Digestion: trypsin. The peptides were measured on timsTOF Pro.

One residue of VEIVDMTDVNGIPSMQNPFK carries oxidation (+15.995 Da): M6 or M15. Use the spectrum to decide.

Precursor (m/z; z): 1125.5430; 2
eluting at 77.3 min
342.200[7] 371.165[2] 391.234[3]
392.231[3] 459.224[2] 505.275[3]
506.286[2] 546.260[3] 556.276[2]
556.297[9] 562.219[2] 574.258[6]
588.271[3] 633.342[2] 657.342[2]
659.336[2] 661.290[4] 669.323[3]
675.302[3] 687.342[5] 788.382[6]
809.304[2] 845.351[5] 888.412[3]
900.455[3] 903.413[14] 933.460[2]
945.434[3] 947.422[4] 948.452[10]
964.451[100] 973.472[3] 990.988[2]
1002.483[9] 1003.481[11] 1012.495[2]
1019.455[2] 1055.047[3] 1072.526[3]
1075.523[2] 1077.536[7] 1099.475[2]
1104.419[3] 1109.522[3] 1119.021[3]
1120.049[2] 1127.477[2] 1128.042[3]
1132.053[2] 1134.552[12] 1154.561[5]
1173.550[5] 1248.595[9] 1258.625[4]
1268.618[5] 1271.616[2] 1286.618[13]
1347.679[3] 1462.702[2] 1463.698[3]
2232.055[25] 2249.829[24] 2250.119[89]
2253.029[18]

Looking at b8 at 903.413, y8 at 964.451 and b12 at 1286.618, the match is with M15, not with M6. It sits on M15: VEIVDMTDVNGIPSM[Oxidation]QNPFK.

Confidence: 99%
Fragment matches: 342.200 -> b3; 391.234 -> y3; 459.224 -> internal IVDM; 505.275 -> y4; 556.297 -> b5; 633.342 -> y5; 669.323 -> b6-H2O; 687.342 -> b6; 788.382 -> b7; 900.455 -> y8-CH4SO; 903.413 -> b8; 947.422 -> y8-NH3; 964.451 -> y8; 1002.483 -> b9; 1003.481 -> b9 13C; 1077.536 -> y9; 1134.552 -> y10; 1173.550 -> b11; 1248.595 -> y11; 1258.625 -> a12; 1268.618 -> b12-H2O; 1286.618 -> b12; 1347.679 -> y12; 1462.702 -> y13; 1463.698 -> y13 13C